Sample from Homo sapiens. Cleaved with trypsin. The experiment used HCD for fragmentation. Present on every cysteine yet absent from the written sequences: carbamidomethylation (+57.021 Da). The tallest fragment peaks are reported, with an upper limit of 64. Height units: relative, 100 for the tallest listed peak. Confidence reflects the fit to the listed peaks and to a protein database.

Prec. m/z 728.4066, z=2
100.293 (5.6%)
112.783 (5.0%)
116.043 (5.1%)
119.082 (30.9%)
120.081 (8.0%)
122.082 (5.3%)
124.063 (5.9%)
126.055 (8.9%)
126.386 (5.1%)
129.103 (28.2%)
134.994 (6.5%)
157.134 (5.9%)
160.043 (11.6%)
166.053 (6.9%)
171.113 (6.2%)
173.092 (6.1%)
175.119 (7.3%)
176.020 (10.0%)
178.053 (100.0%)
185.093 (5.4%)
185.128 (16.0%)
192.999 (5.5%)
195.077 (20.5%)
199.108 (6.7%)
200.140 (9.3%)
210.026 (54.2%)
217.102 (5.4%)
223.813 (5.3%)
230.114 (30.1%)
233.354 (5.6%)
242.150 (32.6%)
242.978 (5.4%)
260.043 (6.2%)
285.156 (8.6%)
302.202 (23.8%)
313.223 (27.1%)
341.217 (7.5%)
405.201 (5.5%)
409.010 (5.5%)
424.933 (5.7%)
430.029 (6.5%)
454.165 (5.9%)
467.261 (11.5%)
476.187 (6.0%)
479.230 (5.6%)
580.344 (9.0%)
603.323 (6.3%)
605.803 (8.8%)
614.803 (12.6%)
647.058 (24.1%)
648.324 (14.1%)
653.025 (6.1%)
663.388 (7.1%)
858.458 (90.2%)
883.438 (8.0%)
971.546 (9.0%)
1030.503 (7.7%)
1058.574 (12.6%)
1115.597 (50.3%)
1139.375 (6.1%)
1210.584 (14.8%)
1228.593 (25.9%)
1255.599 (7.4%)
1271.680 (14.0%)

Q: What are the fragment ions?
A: y3 405.201, y6 648.324, y8 858.458, y9 971.546, y10 1058.574, y11 1115.597, y13 1271.680, b2 185.128, b3 242.150, b4 341.217, y1-H2O 129.103, b6-H2O 467.261, b7-H2O 580.344, a2 157.134, a4 313.223, int(AGVG) 285.156

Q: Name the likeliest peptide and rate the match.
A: IAGVGSLPLSGVEEK (confidence 0.99)

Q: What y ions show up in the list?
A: y3, y6, y8, y9, y10, y11 and y13.

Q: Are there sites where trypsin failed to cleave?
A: No missed cleavages.